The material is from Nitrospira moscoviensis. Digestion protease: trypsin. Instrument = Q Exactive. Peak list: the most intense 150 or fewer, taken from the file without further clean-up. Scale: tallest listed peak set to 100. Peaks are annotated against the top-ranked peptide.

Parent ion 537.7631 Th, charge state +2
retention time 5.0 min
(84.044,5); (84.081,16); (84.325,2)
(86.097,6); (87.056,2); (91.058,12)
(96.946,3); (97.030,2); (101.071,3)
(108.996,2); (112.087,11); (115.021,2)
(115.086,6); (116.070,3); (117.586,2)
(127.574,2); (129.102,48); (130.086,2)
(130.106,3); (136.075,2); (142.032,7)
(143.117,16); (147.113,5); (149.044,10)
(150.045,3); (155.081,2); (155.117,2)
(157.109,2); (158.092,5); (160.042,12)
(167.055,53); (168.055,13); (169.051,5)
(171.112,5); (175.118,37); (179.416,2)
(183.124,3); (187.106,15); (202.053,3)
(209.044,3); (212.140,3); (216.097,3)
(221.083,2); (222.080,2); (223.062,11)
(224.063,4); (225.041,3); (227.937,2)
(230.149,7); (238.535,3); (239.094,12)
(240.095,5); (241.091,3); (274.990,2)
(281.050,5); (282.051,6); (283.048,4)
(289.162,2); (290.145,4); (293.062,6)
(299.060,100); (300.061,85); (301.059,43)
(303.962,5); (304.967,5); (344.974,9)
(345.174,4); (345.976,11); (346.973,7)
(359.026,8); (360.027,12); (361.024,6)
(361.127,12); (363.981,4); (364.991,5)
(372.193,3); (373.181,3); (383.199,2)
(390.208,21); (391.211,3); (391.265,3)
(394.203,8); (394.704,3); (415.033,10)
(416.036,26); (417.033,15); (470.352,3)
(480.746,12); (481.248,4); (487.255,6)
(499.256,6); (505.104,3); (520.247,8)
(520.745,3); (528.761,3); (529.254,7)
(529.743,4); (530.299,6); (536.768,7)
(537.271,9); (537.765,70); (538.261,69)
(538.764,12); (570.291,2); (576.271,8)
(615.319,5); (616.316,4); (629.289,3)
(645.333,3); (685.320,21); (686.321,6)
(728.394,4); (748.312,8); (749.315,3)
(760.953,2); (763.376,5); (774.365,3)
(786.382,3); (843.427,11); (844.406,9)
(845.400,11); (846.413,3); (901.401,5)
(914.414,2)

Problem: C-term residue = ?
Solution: The residue is arginine (R).

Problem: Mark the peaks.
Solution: 86.097 immonium L/I; 87.056 immonium N; 112.087 immonium R-NH3; 143.117 a2; 157.109 y1-H2O; 158.092 y1-NH3; 171.112 b2; 175.118 y1; 289.162 y2; 372.193 y3-H2O; 373.181 y3-NH3; 390.208 y3; 391.211 y3 iso1; 499.256 b5; 528.761 p-H2O(2+); 529.254 p-NH3(2+); 537.765 p(2+); 570.291 b6; 576.271 y5; 685.320 b7; 686.321 b7 iso1; 748.312 y7; 749.315 y7 iso1; 786.382 b8

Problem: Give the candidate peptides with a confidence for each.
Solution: GLRGDADTNR (prob. 0.99)

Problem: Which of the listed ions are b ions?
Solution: b2, b5, b6, b7 and b8.

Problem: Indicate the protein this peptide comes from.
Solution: Peptidase C14 caspase domain-containing protein (NITMOv2_3684, A0A0K2GGK9), residues 561 to 570.